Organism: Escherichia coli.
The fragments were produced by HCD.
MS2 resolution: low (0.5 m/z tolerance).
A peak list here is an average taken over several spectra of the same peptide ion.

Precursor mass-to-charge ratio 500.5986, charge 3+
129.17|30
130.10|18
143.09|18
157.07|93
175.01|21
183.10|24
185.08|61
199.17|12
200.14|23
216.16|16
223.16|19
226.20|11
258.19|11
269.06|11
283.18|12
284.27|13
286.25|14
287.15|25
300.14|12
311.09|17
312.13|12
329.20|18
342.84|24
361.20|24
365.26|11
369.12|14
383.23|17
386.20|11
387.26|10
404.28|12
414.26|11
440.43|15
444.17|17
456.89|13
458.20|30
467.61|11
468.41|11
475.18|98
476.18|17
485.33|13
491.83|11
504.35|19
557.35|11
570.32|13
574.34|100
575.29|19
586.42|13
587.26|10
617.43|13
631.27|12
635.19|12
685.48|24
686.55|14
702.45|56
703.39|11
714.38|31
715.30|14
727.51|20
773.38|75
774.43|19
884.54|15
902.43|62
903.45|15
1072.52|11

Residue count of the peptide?
Its length is 15 residues.

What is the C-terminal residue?
Arginine, written R.

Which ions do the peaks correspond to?
  157.07 y1-H2O or a2
  175.01 y1
  185.08 b2
  284.27 b3
  287.15 y2-NH3
  300.14 b7²⁺
  361.20 y3
  458.20 y4-NH3
  475.18 y4
  476.18 y4 isotope
  485.33 b6
  504.35 b11-H2O²⁺
  570.32 b12²⁺
  574.34 y5
  575.29 y5 isotope
  702.45 y6
  703.39 y6 isotope
  727.51 b8
  773.38 y7
  774.43 y7 isotope
  902.43 y8
  903.45 y8 isotope
  1072.52 y10

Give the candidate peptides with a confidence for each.
ALVGSGIEAQVNGER
Estimated confidence: 99%

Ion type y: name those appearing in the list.
y1, y3, y4, y5, y6, y7, y8 and y10.

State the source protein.
Zinc/cadmium/lead-transporting P-type ATPase (zntA, P37617), residues 500 to 514.